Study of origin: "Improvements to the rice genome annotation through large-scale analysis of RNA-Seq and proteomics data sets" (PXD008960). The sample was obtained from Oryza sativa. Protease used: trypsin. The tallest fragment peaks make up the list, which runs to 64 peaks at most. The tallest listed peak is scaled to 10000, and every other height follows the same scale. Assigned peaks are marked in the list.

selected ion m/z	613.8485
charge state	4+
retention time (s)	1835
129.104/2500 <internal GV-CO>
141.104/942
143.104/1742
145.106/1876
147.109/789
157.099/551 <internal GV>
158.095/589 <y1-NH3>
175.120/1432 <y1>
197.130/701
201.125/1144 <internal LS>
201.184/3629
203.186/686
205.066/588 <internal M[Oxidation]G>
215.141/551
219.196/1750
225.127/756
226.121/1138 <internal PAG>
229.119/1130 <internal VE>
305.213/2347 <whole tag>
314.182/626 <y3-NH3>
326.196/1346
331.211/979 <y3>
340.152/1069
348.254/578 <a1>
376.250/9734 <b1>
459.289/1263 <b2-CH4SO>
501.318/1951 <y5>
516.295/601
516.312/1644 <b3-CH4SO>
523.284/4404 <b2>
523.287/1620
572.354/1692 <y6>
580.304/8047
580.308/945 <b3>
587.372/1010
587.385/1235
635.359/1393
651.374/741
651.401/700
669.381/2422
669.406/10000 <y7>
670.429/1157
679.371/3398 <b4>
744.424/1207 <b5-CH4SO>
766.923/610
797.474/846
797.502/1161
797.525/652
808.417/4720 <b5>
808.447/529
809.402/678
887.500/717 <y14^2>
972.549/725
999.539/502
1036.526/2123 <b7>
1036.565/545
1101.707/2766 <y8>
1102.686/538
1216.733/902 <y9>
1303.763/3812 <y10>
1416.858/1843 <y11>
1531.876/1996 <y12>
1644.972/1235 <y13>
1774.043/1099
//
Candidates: {"[iTRAQ8plex]-AM[Oxidation]GVELDLSDK[iTRAQ8plex]PAGLGVR": "almost certain"}
Molecular formula: C92[13C]14H182N28[15N]2O33S
Calculated monoisotopic mass: 2451.3617 Da
Precursor error: +1.3 ppm
Share of listed intensity explained: 62%
Precursor neutral mass: 2451.365 Da
Order taken from the database: G14-L15, G16-V17